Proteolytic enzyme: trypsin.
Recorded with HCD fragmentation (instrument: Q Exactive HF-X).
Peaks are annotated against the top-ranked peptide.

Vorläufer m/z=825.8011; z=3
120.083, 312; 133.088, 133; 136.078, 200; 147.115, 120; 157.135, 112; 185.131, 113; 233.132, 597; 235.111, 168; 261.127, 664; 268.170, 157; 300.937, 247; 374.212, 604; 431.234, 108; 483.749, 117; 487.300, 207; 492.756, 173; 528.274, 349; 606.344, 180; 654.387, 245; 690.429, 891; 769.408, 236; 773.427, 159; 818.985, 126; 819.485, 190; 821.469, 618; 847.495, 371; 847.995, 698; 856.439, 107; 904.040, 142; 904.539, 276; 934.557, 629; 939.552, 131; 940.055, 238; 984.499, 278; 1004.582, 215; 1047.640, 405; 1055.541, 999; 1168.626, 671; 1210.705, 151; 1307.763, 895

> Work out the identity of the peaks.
{"imm(Y)": 136.078, "y1": 147.115, "a2": 157.135, "b2": 185.131, "internal-PY-CO": 233.132, "internal-AY": 235.111, "internal-PY": 261.127, "internal-PVA": 268.170, "internal-LPY": 374.212, "internal-PVAY": 431.234, "b9-H2O²⁺": 483.749, "internal-LPYL": 487.300, "b9²⁺": 492.756, "b10²⁺": 528.274, "b6": 606.344, "y11²⁺": 654.387, "y6": 690.429, "b7": 769.408, "y7": 821.469, "b8": 856.439, "y8": 934.557, "b9": 984.499, "y9": 1047.640, "b10": 1055.541, "b11": 1168.626, "y10": 1210.705, "y11": 1307.763}

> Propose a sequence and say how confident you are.
1) AINGHLYSQALPYLIMPVAYLK (very strong, 99%)

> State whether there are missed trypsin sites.
None present.